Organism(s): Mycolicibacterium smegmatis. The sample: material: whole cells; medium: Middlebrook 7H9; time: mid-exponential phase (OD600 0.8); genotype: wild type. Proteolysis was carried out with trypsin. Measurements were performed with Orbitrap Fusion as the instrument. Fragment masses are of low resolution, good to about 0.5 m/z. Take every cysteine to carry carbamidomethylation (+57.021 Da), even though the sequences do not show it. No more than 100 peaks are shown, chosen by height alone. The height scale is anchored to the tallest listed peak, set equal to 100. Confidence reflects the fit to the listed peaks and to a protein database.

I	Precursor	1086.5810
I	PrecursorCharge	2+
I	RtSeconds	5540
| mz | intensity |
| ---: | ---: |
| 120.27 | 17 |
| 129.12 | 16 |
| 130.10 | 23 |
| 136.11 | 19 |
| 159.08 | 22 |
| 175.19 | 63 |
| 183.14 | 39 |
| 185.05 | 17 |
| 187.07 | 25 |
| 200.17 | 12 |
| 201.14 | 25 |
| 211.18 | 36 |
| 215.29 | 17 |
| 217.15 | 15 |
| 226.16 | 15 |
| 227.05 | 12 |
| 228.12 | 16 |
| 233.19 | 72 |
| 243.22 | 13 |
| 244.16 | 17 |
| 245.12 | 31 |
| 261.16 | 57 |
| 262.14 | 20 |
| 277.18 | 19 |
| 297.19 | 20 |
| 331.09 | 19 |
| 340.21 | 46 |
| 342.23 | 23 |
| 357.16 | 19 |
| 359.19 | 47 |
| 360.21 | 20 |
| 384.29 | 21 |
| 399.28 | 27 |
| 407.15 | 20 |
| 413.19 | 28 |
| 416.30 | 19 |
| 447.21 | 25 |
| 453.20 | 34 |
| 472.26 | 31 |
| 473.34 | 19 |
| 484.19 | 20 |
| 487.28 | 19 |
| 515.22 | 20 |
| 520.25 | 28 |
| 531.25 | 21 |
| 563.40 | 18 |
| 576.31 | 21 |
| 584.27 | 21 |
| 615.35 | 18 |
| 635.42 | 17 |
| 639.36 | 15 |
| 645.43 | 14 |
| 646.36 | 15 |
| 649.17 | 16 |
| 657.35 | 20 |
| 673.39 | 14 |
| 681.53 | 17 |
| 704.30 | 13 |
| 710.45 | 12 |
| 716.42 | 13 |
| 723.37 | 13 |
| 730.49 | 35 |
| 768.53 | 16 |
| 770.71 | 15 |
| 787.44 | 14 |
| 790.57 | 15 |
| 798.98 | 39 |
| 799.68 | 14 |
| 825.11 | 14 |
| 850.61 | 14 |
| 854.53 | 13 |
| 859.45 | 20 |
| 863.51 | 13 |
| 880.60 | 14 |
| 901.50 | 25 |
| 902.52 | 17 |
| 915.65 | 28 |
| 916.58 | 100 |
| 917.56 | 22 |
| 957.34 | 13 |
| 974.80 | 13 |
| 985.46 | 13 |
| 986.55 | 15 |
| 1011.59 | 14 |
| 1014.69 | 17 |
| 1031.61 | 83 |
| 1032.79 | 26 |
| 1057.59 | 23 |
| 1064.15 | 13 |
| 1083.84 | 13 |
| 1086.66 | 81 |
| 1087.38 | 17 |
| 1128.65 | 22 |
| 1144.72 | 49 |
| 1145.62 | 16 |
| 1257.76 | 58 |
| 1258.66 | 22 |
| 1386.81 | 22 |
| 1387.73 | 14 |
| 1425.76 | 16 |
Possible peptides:
  FLADEPIELLDGEGSAVIKR 99%
Modifications: none; Calculated monoisotopic mass: 2171.1474 Da; Matched intensity: 36%; Residues the ladder does not order: F1-L2, A3-D4, P6-I7, G14-V17, I18-K19
Peak assignments: y1 (175.19), y3 (416.30), y7 (730.49), y8 (859.45), y9 (916.58), y10 (1031.61), y11 (1144.72), y12 (1257.76), y13 (1386.81), y15++ (798.98), y16++ (863.51), b2 (261.16), b4 (447.21), b5 (576.31), y3-NH3 (399.28), b2-H2O (243.22), b7-H2O (768.53), a2 (233.19), a6 (645.43), b6 or y6 (673.39), y9 iso1 (917.56), y10 iso1 (1032.79), y11 iso1 (1145.62), y12 iso1 (1258.66), y13 iso1 (1387.73)